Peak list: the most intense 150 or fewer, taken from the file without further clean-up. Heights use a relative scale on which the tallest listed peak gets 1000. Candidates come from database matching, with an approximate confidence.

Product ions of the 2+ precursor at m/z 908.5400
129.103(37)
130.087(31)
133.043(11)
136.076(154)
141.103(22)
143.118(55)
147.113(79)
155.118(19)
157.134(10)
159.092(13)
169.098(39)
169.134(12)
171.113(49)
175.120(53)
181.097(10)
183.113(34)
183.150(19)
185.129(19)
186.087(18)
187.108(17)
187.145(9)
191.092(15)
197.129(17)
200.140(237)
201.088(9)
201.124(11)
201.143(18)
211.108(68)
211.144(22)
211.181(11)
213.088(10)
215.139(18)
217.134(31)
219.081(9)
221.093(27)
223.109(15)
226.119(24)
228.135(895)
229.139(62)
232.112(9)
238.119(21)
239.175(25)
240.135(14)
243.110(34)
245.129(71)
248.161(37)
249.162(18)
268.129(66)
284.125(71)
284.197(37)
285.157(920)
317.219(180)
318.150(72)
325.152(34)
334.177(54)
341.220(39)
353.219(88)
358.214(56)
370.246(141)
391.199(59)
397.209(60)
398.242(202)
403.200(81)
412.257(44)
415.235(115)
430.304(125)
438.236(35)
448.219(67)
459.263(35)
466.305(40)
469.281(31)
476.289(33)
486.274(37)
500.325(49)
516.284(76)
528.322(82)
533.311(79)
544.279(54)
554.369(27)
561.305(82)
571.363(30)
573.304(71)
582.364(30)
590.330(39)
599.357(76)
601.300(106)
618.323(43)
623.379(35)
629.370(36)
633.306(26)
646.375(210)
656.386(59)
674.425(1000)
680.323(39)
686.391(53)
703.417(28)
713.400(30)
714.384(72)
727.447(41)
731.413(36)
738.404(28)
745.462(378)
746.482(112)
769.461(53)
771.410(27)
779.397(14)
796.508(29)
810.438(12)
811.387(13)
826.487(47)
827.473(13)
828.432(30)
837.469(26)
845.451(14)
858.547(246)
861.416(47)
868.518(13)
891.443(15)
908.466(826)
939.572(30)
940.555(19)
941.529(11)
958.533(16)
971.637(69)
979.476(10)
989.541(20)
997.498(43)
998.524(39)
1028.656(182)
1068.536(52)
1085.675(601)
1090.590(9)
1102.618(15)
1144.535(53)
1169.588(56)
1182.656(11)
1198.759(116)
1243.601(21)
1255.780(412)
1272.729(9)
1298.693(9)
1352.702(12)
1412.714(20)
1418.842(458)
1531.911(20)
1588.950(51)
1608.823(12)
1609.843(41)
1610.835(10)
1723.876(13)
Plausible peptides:
  NLGIYGLGGLIAPFIGIK - near certain
Chemical formula: C88H142N20O21
Precursor error: -0.2 ppm
Bonds covered: 14 of 17
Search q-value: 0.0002
Protein match: Potassium-transporting ATPase ATP-binding subunit (kdpB1, A0ABY3YXL4)
Residues: 674-691
Protein's organism: Streptomyces rimosus
Neutral mass: 1815.065 Da
Fragment annotation:
| m/z | ion |
|---|---|
| 147.113 | y1 |
| 317.219 | y3 |
| 430.304 | y4 |
| 674.425 | y6 |
| 745.462 | y7 |
| 858.547 | y8 |
| 971.637 | y9 |
| 1028.656 | y10 |
| 1085.675 | y11 |
| 1198.759 | y12 |
| 1255.780 | y13 |
| 1418.842 | y14 |
| 1588.950 | y16 |
| 228.135 | b2 |
| 285.157 | b3 |
| 398.242 | b4 |
| 561.305 | b5 |
| 618.323 | b6 |
| 731.413 | b7 |
| 845.451 | b9 |
| 958.533 | b10 |
| 129.103 | y1-H2O |
| 130.087 | y1-NH3 |
| 211.108 | b2-NH3 |
| 268.129 | b3-NH3 |
| 544.279 | b5-NH3 |
| 601.300 | b6-NH3 |
| 713.400 | b7-H2O |
| 714.384 | b7-NH3 |
| 771.410 | b8-NH3 |
| 828.432 | b9-NH3 |
| 200.140 | a2 |
| 370.246 | a4 |
| 533.311 | a5 |
| 590.330 | a6 |
| 703.417 | a7 |
| 141.103 | int(AP-CO) |
| 143.118 | int(LG-CO) |
| 157.134 | int(IA-CO) |
| 169.098 | int(AP) |
| 171.113 | int(LG) |
| 185.129 | int(IA) |
| 217.134 | int(PF-CO) |
| 221.093 | int(YG) |
| 245.129 | int(PF) |
| 284.197 | int(LGI) |
| 334.177 | int(GIY) |
| 341.220 | int(LGGL) |
| 358.214 | int(PFI) |
| 391.199 | int(GIYG) |
| 415.235 | int(PFIG) |
| 528.322 | int(PFIGI) |
| 136.076 | imm Y |
| 201.143 | a2+i |
| 229.139 | b2+i |

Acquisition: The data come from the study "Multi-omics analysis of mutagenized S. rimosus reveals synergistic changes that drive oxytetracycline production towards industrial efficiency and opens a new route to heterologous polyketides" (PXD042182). The sample was obtained from Streptomyces rimosus subsp. rimosus. The protein sample was treated with trypsin for digestion. Analysis was carried out on Q Exactive HF. Fragment m/z values are singly charged equivalents where a charge could be assigned, and as recorded otherwise.